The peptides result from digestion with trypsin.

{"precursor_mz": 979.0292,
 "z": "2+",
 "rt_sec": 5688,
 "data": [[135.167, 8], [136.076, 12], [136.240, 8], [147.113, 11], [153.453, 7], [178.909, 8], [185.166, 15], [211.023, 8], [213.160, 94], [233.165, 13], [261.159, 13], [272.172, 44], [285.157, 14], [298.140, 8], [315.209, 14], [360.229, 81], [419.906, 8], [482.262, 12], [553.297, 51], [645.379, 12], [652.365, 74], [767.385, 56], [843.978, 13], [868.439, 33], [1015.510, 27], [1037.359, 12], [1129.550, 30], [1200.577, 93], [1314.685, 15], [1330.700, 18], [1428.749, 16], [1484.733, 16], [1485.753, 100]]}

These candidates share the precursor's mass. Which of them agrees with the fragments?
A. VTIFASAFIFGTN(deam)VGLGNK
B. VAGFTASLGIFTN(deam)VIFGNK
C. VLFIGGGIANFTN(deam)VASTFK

Choice C (VLFIGGGIANFTN(deam)VASTFK).

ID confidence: near certain
Annotation: 213.160 b2 | 1200.577 y11 | 360.229 b3 | 652.365 y6 | 767.385 y7 | 553.297 y5 | 868.439 y8 | 1129.550 y10 | 1015.510 y9 | 1484.733 y15 | 185.166 a2 | 285.157 IGGG internal | 261.159 LF internal | 233.165 LF-CO internal | 482.262 y4 | 147.113 y1